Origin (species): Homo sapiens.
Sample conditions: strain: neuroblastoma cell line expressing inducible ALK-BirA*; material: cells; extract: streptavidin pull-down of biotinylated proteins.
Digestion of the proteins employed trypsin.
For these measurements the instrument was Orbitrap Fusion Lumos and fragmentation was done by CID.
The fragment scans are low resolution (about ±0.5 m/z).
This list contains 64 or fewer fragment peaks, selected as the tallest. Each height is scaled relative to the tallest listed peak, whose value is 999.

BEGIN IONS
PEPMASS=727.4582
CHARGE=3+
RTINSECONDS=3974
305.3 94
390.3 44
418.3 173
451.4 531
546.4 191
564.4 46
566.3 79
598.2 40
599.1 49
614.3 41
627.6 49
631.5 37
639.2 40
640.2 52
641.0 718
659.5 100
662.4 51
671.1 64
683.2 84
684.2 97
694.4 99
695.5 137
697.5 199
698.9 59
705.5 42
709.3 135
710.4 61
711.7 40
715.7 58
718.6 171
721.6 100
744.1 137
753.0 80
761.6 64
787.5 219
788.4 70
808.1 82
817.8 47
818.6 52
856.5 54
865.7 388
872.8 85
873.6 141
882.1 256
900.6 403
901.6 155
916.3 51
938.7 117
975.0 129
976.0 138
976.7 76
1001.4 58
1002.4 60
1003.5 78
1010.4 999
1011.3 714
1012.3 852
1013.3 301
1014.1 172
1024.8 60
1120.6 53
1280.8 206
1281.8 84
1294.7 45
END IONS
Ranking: {"[TMTpro]-IQLQLPGK[TMTpro]QDK[TMTpro]": "almost certain"}
PTMs: a TMTpro tag on the N-terminus, a TMTpro tag on K8 and a TMTpro tag on K11
Chemical formula: C80[13C]21H173N19[15N]6O26
Share of listed intensity explained: 43%
Bond coverage: 8 of 10
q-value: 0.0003
From protein: Rho guanine nucleotide exchange factor 10 (ARHGEF10, O15013)
Protein positions: 811-821
Annotation: 390.3 a1+, 418.3 b1+, 451.4 y1+, 546.4 b2+, 566.3 y2+, 631.5 a3+, 641.0 y6++, 659.5 b3+, 694.4 y3+, 697.5 y7++, 721.6 p-H2O+++, 744.1 b8++, 761.6 y8++, 787.5 b4+, 788.4 b4+ M+1, 808.1 b9++, 865.7 b10++, 882.1 y10++, 900.6 b5+, 901.6 b5+ M+1, 1280.8 y6+, 1281.8 y6+ M+1